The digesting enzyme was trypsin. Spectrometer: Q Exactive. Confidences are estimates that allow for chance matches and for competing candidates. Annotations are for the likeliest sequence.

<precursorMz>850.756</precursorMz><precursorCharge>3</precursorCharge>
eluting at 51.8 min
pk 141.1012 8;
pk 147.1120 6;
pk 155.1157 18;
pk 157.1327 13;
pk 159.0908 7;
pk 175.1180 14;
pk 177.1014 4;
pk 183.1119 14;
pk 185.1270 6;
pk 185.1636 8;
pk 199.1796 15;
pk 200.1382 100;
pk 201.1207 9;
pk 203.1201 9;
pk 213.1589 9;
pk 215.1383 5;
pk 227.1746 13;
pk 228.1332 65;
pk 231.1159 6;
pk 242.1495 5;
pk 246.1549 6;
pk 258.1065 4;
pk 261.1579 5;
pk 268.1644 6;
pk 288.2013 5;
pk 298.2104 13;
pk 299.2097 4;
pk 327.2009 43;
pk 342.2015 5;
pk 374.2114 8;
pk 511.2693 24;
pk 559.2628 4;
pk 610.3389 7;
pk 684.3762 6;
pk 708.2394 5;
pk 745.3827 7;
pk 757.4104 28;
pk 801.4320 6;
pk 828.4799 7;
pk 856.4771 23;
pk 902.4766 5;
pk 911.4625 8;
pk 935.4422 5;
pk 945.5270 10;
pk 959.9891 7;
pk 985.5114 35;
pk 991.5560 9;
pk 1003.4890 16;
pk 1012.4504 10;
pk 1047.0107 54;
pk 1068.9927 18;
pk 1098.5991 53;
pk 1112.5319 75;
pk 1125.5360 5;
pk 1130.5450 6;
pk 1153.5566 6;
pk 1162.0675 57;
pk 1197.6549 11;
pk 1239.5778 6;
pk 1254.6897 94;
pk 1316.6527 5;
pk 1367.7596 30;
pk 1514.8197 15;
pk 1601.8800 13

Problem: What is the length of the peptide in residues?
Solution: Residue count: 23.

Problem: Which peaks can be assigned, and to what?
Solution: {"175.12": "y1 +R", "246.15": "y2 +A", "374.21": "y3 +Q", "511.27": "y4 +H", "610.34": "y5 +V", "757.41": "y6 +F", "856.48": "y7 +V", "985.51": "y8 +E", "1098.60": "y9 +L", "1197.65": "y10 +V", "1254.69": "y11 +G", "1367.76": "y12 +I", "684.38": "y12++", "1514.82": "y13 +F", "1601.88": "y14 +S", "801.43": "y14++", "902.48": "y16++ +SD", "959.99": "y17++ +D", "1003.49": "y18++ +S", "1047.01": "y19++ +S", "1112.53": "y20++ +M", "1162.07": "y21++ +V", "228.13": "b2 +NI", "327.20": "b3 +V", "1153.56": "y21-NH3++", "200.14": "a2", "299.21": "a3", "185.16": "int. IV-CO", "203.12": "int. VM-CO", "213.16": "int. IV", "231.12": "int. VM", "261.16": "int. FI", "342.20": "int. VLE"}

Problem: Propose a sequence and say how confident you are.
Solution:
1. NIVMSSDSDSFIGVLEVFVHQAR	secure, 99%

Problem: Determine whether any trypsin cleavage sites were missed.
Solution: The peptide contains none.

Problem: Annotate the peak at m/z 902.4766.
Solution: Peak at m/z 902.4766, assigned y16++: the last 16 residues (SDSFIGVLEVFVHQAR), charge 2+.